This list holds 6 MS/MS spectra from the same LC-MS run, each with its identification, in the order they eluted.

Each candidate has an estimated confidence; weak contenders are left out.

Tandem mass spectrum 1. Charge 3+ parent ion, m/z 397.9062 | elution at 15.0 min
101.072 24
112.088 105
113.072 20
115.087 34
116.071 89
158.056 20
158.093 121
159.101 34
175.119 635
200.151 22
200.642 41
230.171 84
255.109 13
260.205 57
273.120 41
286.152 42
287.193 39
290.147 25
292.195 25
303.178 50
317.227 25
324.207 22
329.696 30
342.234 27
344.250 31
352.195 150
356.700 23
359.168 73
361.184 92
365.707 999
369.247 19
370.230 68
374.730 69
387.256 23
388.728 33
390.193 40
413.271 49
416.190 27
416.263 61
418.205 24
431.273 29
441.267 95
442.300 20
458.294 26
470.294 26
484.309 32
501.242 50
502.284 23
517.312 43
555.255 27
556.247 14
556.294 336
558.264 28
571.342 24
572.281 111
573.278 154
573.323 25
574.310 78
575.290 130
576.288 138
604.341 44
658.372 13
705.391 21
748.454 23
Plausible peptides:
1. (+229.16)-RTTSTLQR	99%
Chemical formula: C46[13C]4H91N16[15N]O16; Monoisotopic mass: 1190.6934 Da; Bond coverage: 6 of 7
Peak identities: 101.072: imm Q, 112.088: imm R-NH3, 158.093: y1-NH3, 175.119: y1, 230.171: whole tag, 286.152: y2-NH3, 303.178: y2, 388.728: b5++, 416.263: y3, 470.294: b2-NH3, 517.312: y4, 571.342: b3-NH3, 604.341: y5, 658.372: b4-NH3, 705.391: y6

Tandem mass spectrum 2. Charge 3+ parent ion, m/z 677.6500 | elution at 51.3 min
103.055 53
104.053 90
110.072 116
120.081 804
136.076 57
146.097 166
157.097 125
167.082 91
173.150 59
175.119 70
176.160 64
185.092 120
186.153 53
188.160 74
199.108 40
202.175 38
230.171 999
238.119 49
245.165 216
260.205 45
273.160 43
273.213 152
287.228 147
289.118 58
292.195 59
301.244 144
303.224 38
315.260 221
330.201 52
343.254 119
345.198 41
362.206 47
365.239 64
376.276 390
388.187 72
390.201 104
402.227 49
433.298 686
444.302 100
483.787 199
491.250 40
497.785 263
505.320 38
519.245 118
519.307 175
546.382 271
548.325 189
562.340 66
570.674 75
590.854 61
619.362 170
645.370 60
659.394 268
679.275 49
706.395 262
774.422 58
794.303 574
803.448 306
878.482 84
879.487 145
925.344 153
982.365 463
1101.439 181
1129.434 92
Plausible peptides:
1. (+229.16)-C(+57.02)EC(+57.02)DMGFVPSADGK(+229.16)	90%
Chemical formula: C79[13C]8H137N19[15N]2O28S3; Monoisotopic mass: 2029.9313 Da; Bond coverage: 13 of 13
Peak identities: 104.053: imm M, 120.081: imm F, 157.097: PS-CO internal, 167.082: PS-H2O internal, 185.092: PS internal, 230.171: whole tag, 362.206: a1, 376.276: y1, 390.201: b1, 402.227: y6++, 433.298: y2, 491.250: a2, 519.245: b2, 548.325: y3, 619.362: y4, 679.275: b3, 706.395: y5, 794.303: b4, 803.448: y6, 925.344: b5, 982.365: b6, 1101.439: a7, 1129.434: b7

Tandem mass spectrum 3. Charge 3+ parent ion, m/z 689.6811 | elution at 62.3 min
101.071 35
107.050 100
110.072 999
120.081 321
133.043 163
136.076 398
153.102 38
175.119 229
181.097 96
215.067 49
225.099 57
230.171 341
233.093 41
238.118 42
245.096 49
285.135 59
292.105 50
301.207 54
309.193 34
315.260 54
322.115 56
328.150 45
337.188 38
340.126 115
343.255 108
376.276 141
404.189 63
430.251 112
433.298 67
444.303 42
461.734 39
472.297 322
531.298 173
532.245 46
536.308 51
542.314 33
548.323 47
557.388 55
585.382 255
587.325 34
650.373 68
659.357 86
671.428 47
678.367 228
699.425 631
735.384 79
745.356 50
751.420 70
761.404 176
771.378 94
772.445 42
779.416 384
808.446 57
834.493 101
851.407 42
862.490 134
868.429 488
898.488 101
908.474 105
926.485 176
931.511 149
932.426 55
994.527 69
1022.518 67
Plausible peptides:
1. (+229.16)-LELNYC(+57.02)IPM(+15.99)GVQGGDR	99%
Chemical formula: C85[13C]4H144N23[15N]O28S2; Monoisotopic mass: 2066.0128 Da; Bond coverage: 10 of 15
Peak identities: 101.071: imm Q, 133.043: imm C(cam), 136.076: imm Y, 175.119: y1, 230.171: whole tag, 315.260: a1, 343.255: b1, 404.189: y4, 444.303: a2, 472.297: b2, 532.245: y5, 557.388: a3, 585.382: b3, 671.428: a4, 699.425: b4, 771.378: y8-CH4SO, 834.493: a5, 862.490: b5, 868.429: y9-CH4SO, 932.426: y9, 994.527: a6, 1022.518: b6

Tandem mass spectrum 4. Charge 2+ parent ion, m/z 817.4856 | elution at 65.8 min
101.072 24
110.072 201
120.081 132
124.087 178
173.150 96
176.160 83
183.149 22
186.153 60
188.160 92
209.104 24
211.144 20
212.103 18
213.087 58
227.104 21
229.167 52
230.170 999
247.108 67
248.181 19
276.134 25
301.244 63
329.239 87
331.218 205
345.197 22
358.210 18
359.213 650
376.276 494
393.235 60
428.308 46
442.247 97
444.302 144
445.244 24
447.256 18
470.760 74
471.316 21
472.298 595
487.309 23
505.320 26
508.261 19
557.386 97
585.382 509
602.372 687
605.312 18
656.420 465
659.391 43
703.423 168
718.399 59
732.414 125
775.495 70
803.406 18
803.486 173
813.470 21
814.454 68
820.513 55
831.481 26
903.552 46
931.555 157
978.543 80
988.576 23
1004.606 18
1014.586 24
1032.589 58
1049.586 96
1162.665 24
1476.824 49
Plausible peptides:
1. (+229.16)-ELLAFQTPEK(+229.16)	99%
Chemical formula: C70[13C]8H126N14[15N]2O21; Monoisotopic mass: 1632.9493 Da; Bond coverage: 9 of 9
Peak identities: 101.072: imm Q, 120.081: imm F, 227.104: PE internal, 230.170: whole tag, 276.134: FQ internal, 331.218: a1, 359.213: b1, 376.276: y1, 444.302: a2, 472.298: b2, 487.309: y2-H2O, 505.320: y2, 557.386: a3, 585.382: b3, 602.372: y3, 656.420: b4, 703.423: y4, 775.495: a5, 803.486: b5, 813.470: y5-H2O, 814.454: y5-NH3, 831.481: y5, 903.552: a6, 931.555: b6, 978.543: y6, 1004.606: a7, 1014.586: b7-H2O, 1032.589: b7, 1049.586: y7, 1162.665: y8

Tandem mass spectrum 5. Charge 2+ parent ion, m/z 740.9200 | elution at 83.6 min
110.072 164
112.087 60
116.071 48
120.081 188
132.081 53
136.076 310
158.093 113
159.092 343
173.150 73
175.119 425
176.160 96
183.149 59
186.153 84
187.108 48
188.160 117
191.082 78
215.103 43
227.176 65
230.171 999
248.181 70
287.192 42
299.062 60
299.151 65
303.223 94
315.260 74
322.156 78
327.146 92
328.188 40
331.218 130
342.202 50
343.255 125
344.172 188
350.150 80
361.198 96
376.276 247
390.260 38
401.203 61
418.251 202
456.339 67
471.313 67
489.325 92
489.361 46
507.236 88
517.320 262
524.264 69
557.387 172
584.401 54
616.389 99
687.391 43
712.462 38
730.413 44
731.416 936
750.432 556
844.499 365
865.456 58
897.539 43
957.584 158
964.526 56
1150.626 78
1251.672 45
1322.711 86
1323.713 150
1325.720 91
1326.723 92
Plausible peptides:
1. (+229.16)-TSVVDLLYWR	90%
Chemical formula: C67[13C]4H110N15[15N]O18; Monoisotopic mass: 1479.8289 Da; Bond coverage: 9 of 9
Peak identities: 112.087: imm R-NH3, 136.076: imm Y, 158.093: y1-NH3, 159.092: imm W, 175.119: y1, 187.108: SV internal, 215.103: VD internal, 227.176: LL internal, 230.171: whole tag, 303.223: a1, 322.156: YW-CO internal, 328.188: VDL internal, 331.218: b1, 342.202: DLL internal, 344.172: y2-NH3, 350.150: YW internal, 361.198: y2, 390.260: a2, 401.203: SVVD internal, 418.251: b2, 489.325: a3, 507.236: y3-NH3, 517.320: b3, 524.264: y3, 616.389: b4, 731.416: b5, 750.432: y5, 844.499: b6, 865.456: y6, 957.584: b7, 964.526: y7, 1150.626: y9

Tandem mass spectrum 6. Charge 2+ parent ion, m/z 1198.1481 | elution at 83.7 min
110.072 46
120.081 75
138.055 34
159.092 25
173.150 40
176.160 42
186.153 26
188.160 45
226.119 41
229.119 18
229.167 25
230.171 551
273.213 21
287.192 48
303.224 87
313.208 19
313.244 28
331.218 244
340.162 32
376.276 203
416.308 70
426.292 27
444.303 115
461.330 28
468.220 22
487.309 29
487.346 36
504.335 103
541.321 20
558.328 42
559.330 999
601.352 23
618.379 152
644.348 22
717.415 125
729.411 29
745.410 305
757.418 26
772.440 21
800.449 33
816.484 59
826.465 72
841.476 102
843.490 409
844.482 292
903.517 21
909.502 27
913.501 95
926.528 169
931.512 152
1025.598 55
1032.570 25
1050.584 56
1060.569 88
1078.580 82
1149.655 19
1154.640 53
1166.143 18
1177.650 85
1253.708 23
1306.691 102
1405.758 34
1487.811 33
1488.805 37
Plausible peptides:
1. (+229.16)-TIDWVSFVEVM(+15.99)PQNQK(+229.16)	99%
Chemical formula: C103[13C]8H173N23[15N]2O31S; Monoisotopic mass: 2394.2659 Da; Bond coverage: 14 of 15
Peak identities: 120.081: imm F, 159.092: imm W, 226.119: PQ internal, 229.119: ID internal, 230.171: whole tag, 303.224: a1, 331.218: b1, 340.162: PQN internal, 376.276: y1, 416.308: a2, 426.292: b2-H2O, 444.303: b2, 468.220: PQNQ internal, 487.309: y2-NH3, 504.335: y2, 541.321: b3-H2O, 559.330: b3, 601.352: y3-NH3, 618.379: y3, 717.415: a4, 729.411: y4-NH3, 745.410: b4, 816.484: a5, 826.465: b5-H2O, 843.490: y5, 844.482: b5, 903.517: a6, 913.501: b6-H2O, 926.528: y6-CH4SO, 931.512: b6, 1025.598: y7-CH4SO, 1050.584: a7, 1060.569: b7-H2O, 1078.580: b7, 1149.655: a8, 1154.640: y8-CH4SO, 1166.143: precursor-CH4SO++, 1177.650: b8, 1253.708: y9-CH4SO, 1306.691: b9, 1405.758: b10, 1487.811: y11-CH4SO, 1488.805: b11-CH4SO

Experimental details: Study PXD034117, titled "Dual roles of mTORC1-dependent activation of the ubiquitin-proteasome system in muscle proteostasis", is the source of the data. The sample was sourced from Mus musculus. Gastrocnemius or tibialis anterior lysed in SDC, trypsin digested, TMT 10-plex labeled, high-pH fractionated into 12 fractions; nanoLC (EASY-nLC 1000, C18, 90 min gradient) on Q Exactive HF, HCD. Sample conditions: material: skeletal muscle. Proteins were subjected to digestion with trypsin. Acquisition was done on Q Exactive HF.